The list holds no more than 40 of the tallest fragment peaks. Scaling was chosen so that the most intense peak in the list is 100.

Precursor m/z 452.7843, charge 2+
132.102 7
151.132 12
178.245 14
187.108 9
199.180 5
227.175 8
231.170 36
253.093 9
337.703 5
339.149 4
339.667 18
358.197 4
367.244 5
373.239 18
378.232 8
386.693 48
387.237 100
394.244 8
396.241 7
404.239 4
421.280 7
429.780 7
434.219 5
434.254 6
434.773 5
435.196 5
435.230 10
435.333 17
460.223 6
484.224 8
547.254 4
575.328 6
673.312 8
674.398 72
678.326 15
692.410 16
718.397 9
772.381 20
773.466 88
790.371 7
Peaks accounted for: y1 at 132.102, y2 at 231.170, b5 at 575.328, b6 at 674.398, b6^2 at 337.703, b7 at 773.466, b7^2 at 387.237, b7-18^2 at 378.232
Best hit: TRVFAVVI
ID confidence: 0.85
Chemical formula: C43H73N11O10; Precursor error: -0.2 ppm; Intensity explained: 50%; From protein: Collagen alpha-2(VI) chain (COL6A2, P12110); Organism: Homo sapiens; Measured neutral mass: 903.554 Da

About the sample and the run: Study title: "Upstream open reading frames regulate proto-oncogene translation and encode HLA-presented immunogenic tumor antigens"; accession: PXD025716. The sample originates from Homo sapiens. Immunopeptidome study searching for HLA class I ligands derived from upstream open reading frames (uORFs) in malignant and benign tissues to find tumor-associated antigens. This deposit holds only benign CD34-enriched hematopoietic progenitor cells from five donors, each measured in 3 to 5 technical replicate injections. These peptides were analyzed without prior protease digestion. Fragmented by CID.